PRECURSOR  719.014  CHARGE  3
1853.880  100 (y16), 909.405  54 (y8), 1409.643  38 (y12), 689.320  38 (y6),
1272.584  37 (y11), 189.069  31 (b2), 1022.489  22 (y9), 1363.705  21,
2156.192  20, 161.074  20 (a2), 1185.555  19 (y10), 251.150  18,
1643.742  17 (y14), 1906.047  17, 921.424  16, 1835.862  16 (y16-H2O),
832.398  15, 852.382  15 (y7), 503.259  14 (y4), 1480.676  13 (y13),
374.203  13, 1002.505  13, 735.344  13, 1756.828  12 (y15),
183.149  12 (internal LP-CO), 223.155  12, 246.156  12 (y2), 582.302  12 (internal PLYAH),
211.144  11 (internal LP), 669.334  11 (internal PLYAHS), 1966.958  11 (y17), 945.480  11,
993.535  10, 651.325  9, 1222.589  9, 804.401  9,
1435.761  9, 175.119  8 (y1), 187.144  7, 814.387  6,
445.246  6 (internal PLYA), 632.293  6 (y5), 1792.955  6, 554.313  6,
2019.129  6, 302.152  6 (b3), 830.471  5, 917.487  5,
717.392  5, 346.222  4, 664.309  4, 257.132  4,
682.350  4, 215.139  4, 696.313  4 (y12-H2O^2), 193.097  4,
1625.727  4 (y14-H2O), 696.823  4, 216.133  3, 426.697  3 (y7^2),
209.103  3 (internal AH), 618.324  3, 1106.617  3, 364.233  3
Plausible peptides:
* GMLPLYAHSYLGYGEQEAR (99%)
Calculated monoisotopic mass: 2154.0204 Da
Explained intensity: 65%
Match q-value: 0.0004
Source protein: Uncharacterized protein (NEMVEDRAFT_v1g236715, A7RX67)
Protein positions: 213-231
Organism: Nematostella vectensis

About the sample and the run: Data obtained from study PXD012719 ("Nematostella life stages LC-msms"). Species sampled: Nematostella vectensis. Proteolysis was carried out with trypsin. The mass spectrometer used for acquisition was Q Exactive. Fragment peaks have been charge-reduced to 1+ wherever their charge could be determined.